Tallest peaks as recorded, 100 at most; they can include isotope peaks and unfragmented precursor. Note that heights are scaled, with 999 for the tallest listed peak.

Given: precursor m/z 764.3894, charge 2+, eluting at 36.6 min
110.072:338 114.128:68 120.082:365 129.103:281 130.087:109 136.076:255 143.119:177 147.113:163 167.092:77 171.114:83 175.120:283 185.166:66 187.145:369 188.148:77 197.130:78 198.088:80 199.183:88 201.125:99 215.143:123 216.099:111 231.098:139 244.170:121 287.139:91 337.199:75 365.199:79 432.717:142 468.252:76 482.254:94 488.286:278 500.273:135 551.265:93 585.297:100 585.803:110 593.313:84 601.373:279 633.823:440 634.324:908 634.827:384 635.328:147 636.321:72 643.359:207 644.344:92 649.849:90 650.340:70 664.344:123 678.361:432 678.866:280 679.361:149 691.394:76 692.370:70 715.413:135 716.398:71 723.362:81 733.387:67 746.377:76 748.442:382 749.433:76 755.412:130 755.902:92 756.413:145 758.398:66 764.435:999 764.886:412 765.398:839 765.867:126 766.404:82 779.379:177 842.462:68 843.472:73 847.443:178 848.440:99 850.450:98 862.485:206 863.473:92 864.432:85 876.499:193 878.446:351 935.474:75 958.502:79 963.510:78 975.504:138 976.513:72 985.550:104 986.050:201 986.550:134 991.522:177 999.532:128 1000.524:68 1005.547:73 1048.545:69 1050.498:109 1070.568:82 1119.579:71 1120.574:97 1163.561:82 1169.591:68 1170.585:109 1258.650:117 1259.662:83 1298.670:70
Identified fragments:
mz,ion
175.120,y1
935.474,y7
1050.498,y8
1163.561,y9
171.114,b2
365.199,b4
593.313,b6
143.119,a2
337.199,a4
110.072,immonium H
120.082,immonium F
Rank 1: LGGHLDQQVEEFR, 55%

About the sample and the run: Origin (species): Homo sapiens. Experimental condition: material: kidney biopsy, formalin-fixed paraffin-embedded; clinical group: focal segmental glomerulosclerosis (children). The protease used was trypsin. Acquired on Q Exactive HF with HCD.